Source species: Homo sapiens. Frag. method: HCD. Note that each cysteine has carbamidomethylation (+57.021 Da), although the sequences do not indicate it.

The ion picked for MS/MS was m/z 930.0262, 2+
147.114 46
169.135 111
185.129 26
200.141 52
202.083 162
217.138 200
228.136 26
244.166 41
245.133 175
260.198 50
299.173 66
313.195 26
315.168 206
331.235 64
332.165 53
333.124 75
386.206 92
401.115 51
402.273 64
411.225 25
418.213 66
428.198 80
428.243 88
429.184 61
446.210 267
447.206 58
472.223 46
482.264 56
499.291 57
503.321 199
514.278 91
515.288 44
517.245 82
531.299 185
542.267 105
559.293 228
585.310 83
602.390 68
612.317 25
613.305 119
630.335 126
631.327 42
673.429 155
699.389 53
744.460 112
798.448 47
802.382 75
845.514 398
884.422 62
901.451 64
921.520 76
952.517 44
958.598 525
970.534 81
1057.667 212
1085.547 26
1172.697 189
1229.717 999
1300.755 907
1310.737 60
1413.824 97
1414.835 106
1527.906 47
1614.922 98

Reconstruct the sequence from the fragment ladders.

For precursor m/z 930.0262 and charge 2+: neutral mass 1858.038 Da.

For the y series, read from the C-terminus and start from water plus a proton (19.018):
y1 147.114: +128.096 = K
y2 260.198: +113.084 = L/I
y3 331.235: +71.037 = A
y4 402.273: +71.038 = A
y5 503.321: +101.048 = T
y6 602.390: +99.069 = V
y7 673.429: +71.039 = A
y8 744.460: +71.031 = A
y9 845.514: +101.054 = T
y10 958.598: +113.084 = L/I
y11 1057.667: +99.069 = V
y12 1172.697: +115.030 = D
y13 1229.717: +57.020 = G
y14 1300.755: +71.038 = A
y? 1614.922: +314.167 = possibly K + W (order not shown)
Beyond the last y ion, up to the whole peptide (MH+): 244.12 = possibly F + P, or L/I + M (order not shown)

In the b series, reading runs from the N-terminus and begins at a proton (1.007):
b2 245.133: +244.126 = possibly F + P, or L/I + M (order not shown)
b3 332.165: +87.032 = S
b4 446.210: +114.045 = N
b5 559.293: +113.083 = L/I
b6 630.335: +71.042 = A
b8 802.382: +172.047 = possibly D + G (order not shown)
b9 901.451: +99.069 = V

These singly charged ions give only part of the sequence: [244.126]SNLAGDVLTAAVTAALK. Read L as L or I.

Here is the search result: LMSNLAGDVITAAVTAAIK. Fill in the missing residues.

The gap of 244.126 is LM, calculated 244.125.
Its calculated mass is 1858.023 Da, and the precursor gives 1858.038.

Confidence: confident, 99%
Fragment matches:
y1 +K 147.114
y2 +I 260.198
y3 +A 331.235
y4 +A 402.273
y5 +T 503.321
y6 +V 602.390
y7 +A 673.429
y8 +A 744.460
y9 +T 845.514
y10 +I 958.598
y11 +V 1057.667
y12 +D 1172.697
y13 +G 1229.717
y14 +A 1300.755
y17 +SNL 1614.922
b2 +LM 245.133
b3 +S 332.165
b4 +N 446.210
b5 +L 559.293
b6 +A 630.335
b8 +GD 802.382
b9 +V 901.451
b4-H2O 428.198
b4-NH3 429.184
b5-NH3 542.267
b6-H2O 612.317
b6-NH3 613.305
b9-NH3 884.422
a2 217.138
a4 418.213
a5 531.299
LA internal 185.129
NL-CO internal 200.141
SN internal 202.083
NL internal 228.136
NLA internal 299.173
SNL internal 315.168
MSN internal 333.124
SNLA internal 386.206